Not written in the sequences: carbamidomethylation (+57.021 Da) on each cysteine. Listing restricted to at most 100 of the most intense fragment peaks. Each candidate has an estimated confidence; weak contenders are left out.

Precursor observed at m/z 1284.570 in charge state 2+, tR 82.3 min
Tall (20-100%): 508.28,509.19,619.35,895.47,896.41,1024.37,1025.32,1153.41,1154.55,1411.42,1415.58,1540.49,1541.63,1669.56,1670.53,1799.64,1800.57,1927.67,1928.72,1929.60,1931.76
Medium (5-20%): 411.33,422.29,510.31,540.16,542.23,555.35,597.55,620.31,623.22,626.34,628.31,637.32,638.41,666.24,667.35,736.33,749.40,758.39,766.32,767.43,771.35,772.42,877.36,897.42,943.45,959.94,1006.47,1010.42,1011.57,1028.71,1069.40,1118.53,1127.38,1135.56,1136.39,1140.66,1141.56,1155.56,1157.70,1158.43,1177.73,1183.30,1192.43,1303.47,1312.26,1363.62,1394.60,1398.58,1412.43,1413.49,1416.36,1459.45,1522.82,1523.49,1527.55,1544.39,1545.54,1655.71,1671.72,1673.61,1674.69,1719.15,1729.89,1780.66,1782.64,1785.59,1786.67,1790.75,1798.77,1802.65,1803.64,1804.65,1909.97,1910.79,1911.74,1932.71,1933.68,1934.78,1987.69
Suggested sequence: ALSQAAVEEEEEEEEEEEPAQGK[+8.0142]
Confidence: 0.99
Not ruled out: none
Mods: a heavy SILAC label on K23
Chemical formula: C98[13C]6H162N24[15N]2O49
Calculated monoisotopic mass: 2567.1126 Da
Bond coverage: 14 of 22
Organism: Homo sapiens
Neutral mass: 2567.125 Da
Order taken from the database: A1-L2, S3-A6, A20-K23
Peaks accounted for: y4 = 411.33; y5 = 508.28; y6 = 637.32; y7 = 766.32; y8 = 895.47; y9 = 1024.37; y10 = 1153.41; y12 = 1411.42; y13 = 1540.49; y14 = 1669.56; y15 = 1798.77; y16 = 1927.67; y21(2+) = 1192.43; b6 = 542.23; b13 = 1415.58; b14 = 1544.39; b15 = 1673.61; b16 = 1802.65; b17 = 1931.76; y7-17 = 749.40; y8-18 = 877.36; y9-18 = 1006.47; y13-17 = 1523.49; y15-18 = 1780.66; b7-18 = 623.22; b10-18 = 1010.42; b13-17 = 1398.58; b14-17 = 1527.55; b15-18 = 1655.71; b16-17 = 1785.59; y5 13C = 509.19; y6 13C = 638.41; y7 13C = 767.43; y8 13C = 896.41; y10 13C = 1154.55; y12 13C = 1412.43; y14 13C = 1670.53; b15 13C = 1674.69; b16 13C = 1803.64; y16 13C = 1928.72; b17 13C = 1932.71

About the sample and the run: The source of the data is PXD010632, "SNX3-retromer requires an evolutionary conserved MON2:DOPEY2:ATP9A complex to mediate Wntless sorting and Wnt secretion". Source species: Homo sapiens. Conditions of this sample: strain: RPE-1; material: cell lysate; extract: GFP nanotrap immunoprecipitation; silac channels: GFP (light), GFP-SNX3 (medium), GFP-SNX12 (heavy). Protein digestion was performed with trypsin. Mass spectrometer: LTQ Orbitrap Velos. Fragmentation method: CID. Fragment tolerance: 0.5 m/z.